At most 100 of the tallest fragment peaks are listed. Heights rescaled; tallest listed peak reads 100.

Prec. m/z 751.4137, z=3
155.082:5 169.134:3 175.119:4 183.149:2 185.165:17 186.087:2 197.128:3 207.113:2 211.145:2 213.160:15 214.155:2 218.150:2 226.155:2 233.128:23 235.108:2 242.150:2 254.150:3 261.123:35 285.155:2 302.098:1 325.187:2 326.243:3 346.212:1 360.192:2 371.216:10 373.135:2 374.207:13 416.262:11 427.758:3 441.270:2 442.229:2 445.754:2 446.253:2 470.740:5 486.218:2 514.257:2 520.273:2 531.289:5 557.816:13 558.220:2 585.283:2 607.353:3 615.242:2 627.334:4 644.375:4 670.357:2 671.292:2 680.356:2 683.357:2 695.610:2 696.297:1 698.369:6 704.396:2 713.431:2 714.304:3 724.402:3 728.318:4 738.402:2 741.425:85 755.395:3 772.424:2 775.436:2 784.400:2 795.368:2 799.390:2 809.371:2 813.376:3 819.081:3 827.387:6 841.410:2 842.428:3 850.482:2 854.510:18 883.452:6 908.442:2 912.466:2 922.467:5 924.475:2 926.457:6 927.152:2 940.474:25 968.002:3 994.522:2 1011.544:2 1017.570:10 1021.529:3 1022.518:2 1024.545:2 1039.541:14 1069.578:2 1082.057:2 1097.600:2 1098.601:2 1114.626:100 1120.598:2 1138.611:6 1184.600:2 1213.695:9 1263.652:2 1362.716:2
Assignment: VILDGEAGQGVVPYLPLDQLR (0.99)
Modified residues: none | Calculated monoisotopic mass: 2251.2212 Da | Mass error: -0.9 ppm | Matched intensity: 80% | Bonds covered: 17 of 20 | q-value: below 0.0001 | From protein: Protein HflK (Pden_3670, A1B893) | Observed mass: 2251.219 Da | Stretches of unproven order: V1-I2, G5-E6, Q19-L20
Peak labels: 1114.626 -> y9 | 741.425 -> y6 | 261.123 -> int PY | 940.474 -> b10 | 233.128 -> int PY-CO | 854.510 -> y7 | 185.165 -> a2 | 213.160 -> b2 | 1039.541 -> b11 | 374.207 -> int PYL | 557.816 -> y9++ | 416.262 -> y3 | 371.216 -> y6++ | 1017.570 -> y8 | 1213.695 -> y10 | 698.369 -> b7 | 1138.611 -> b12 | 883.452 -> b9 | 922.467 -> b10-H2O | 531.289 -> y4 | 644.375 -> y5 | 175.119 -> y1 | 627.334 -> b6 | 197.128 -> int VP | 1021.529 -> b11-H2O | 326.243 -> b3 | 427.758 -> y7++ | 607.353 -> y10++ | 755.395 -> b8 | 169.134 -> int VP-CO | 724.402 -> y6-NH3 | 214.155 -> int QL-CO | 1022.518 -> b11-NH3 | 1098.601 -> y9-NH3 iso1 | 1011.544 -> y19-H2O++ | 1097.600 -> y9-NH3 | 242.150 -> int QL | 373.135 -> int DGEA | 514.257 -> y4-NH3 | 360.192 -> int VPY | 186.087 -> int GQ | 680.356 -> b7-H2O | 183.149 -> int LP-CO | 1120.598 -> b12-H2O | 441.270 -> b4 | 285.155 -> int QGV | 211.145 -> int LP | 302.098 -> int DGE

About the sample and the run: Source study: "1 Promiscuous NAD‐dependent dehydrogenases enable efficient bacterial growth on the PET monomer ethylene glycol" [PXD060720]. Source species: Paracoccus denitrificans SD1. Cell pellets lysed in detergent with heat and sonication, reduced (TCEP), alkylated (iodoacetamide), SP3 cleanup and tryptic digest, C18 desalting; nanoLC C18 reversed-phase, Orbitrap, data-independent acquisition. Sample details: material: cells. Digested with trypsin. MS2 spectra: HCD, acquired on Orbitrap Exploris 480.